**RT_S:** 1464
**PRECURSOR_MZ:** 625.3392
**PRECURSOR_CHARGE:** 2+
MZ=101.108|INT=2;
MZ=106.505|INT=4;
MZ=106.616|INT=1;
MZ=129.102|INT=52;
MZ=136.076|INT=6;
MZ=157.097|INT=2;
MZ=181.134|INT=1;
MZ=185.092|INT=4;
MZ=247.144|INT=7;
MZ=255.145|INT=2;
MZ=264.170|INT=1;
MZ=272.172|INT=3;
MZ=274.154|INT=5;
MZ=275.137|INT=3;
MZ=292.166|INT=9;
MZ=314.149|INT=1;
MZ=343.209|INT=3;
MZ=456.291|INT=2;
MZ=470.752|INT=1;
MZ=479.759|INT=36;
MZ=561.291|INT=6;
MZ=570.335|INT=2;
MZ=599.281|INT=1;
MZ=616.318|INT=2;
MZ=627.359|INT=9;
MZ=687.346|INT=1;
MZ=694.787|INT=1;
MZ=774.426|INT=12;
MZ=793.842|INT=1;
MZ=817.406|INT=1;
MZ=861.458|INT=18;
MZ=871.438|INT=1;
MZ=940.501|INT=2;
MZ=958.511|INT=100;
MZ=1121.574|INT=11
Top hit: KYPSFGNLAPR (99%)
Chemical formula: C58H88N16O15 | Precursor error: +1.9 ppm | Source protein: succinate dehydrogenase (Amuc_0985, B2UQS9) | Species: Akkermansia muciniphila | Precursor neutral mass: 1248.664 Da | Residues whose order the peaks leave open: P10-R11
Explained peaks:
* 958.511 = y9
* 479.759 = y9^2
* 861.458 = y8
* 774.426 = y7
* 1121.574 = y10
* 292.166 = b2
* 627.359 = y6
* 561.291 = y10^2
* 136.076 = imm. Y
* 274.154 = b2-18
* 185.092 = int PS
* 275.137 = b2-17
* 343.209 = y3
* 272.172 = y2
* 157.097 = int PS-28
* 940.501 = y9-18
* 570.335 = y5
* 456.291 = y4
* 255.145 = y2-17
* 101.108 = a1
* 264.170 = a2
* 470.752 = y9-18^2

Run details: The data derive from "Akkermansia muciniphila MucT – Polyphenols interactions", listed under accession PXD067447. The biological source of the sample is Akkermansia muciniphila ATCC BAA-835. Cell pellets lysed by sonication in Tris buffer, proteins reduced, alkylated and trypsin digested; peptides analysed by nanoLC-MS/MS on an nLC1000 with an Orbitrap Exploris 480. Conditions of this sample: strain: MucT (ATCC BAA-835); material: cells; medium: basal medium; treatment: vehicle control; time: 21 h. Proteins were proteolysed with trypsin. Fragmentation: HCD; instrument: Orbitrap Exploris 480.